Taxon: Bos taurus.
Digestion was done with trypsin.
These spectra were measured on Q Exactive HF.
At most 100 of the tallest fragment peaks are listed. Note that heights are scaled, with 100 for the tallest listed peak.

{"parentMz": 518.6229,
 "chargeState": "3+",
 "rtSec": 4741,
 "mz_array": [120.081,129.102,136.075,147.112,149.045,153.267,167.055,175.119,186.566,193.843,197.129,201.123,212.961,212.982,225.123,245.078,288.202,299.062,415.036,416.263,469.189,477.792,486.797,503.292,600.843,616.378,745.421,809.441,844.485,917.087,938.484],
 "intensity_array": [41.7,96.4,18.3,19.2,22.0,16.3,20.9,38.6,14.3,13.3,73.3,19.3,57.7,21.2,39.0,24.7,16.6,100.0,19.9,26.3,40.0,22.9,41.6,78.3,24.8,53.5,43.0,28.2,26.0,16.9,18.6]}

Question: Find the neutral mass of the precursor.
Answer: With 1.00728 as the proton mass, (m/z − 1.00728) × 3 = 1552.847 Da.

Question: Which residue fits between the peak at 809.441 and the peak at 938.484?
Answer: The spacing of 129.043 matches glutamate (E), whose residue mass is 129.043.

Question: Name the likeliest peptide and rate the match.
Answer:
1. [-17.0265]-QLEDLKVELSQLR (99%)

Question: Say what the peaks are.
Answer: y1+ at 175.119, a2+ at 197.129, int(LS) at 201.123, b2+ at 225.123, int(ED) at 245.078, y2+ at 288.202, y3+ at 416.263, b4+ at 469.189, y8-H2O++ at 477.792, y8++ at 486.797, y4+ at 503.292, y10++ at 600.843, y5+ at 616.378, y6+ at 745.421, b7+ at 809.441, y7+ at 844.485, b8+ at 938.484